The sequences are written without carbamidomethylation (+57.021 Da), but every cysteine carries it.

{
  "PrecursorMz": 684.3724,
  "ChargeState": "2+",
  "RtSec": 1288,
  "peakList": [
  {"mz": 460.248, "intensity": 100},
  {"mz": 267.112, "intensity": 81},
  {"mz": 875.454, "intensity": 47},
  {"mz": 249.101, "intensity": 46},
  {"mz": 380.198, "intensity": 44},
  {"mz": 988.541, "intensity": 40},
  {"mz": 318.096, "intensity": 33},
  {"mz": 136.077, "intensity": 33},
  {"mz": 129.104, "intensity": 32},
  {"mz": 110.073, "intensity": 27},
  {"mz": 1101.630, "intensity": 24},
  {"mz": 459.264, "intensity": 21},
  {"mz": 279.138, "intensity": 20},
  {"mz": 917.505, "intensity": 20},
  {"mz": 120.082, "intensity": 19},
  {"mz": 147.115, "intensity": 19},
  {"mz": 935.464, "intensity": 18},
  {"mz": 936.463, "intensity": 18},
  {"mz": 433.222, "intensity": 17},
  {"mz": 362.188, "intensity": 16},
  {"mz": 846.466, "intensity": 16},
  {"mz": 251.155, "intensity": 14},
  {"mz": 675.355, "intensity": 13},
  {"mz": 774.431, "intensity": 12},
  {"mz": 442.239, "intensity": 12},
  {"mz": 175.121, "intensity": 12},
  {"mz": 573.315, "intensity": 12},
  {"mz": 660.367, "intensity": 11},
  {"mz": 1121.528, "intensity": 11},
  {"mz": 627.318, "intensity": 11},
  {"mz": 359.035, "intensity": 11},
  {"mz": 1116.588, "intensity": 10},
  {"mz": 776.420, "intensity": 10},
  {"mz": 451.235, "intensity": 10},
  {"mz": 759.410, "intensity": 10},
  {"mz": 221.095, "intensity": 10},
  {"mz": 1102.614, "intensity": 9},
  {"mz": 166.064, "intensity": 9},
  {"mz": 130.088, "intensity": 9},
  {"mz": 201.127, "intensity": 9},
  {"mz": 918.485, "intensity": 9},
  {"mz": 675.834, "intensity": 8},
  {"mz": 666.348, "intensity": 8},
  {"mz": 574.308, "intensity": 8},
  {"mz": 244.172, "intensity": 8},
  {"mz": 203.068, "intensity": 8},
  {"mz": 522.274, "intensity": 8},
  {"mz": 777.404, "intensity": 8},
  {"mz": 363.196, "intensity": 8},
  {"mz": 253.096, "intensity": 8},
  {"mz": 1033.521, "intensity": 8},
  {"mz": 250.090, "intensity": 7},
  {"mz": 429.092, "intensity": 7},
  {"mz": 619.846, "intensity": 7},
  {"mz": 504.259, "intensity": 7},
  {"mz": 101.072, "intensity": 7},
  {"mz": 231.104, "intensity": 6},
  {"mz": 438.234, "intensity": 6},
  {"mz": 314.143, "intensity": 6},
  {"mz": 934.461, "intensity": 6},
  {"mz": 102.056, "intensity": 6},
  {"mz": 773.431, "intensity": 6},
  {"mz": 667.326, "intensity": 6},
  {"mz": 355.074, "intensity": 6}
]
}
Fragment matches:
m/z 147.115: y1
m/z 363.196: y3
m/z 460.248: y4
m/z 660.367: y6
m/z 846.466: y8
m/z 917.505: y9
m/z 988.541: y10
m/z 1101.630: y11
m/z 619.846: y12 2+
m/z 267.112: b2
m/z 380.198: b3
m/z 451.235: b4
m/z 522.274: b5
m/z 129.104: y1-H2O
m/z 130.088: y1-NH3
m/z 442.239: y4-H2O
m/z 249.101: b2-H2O
m/z 362.188: b3-H2O
m/z 433.222: b4-H2O
m/z 504.259: b5-H2O
m/z 777.404: b8-H2O
m/z 102.056: a1
m/z 201.127: internal-SI
m/z 251.155: internal-HI
m/z 110.073: Imm-H
Candidate: EHIAASVSIPSEK - firm, 99%
Calculated mass: 1366.7092 Da
Matched intensity: 55%
Backbone bonds with an ion: 9 of 12
Organism: Homo sapiens
Residues the ladder does not order: S6-V7, S8-I9, S11-E12

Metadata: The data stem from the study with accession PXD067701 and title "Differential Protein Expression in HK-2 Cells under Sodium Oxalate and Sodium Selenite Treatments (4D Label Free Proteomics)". Sample source (organism): Homo sapiens. Recorded for this sample: strain: HK-2; material: cells; treatment: sodium oxalate. The digestion used trypsin. Fragmentation: HCD; instrument: Q Exactive.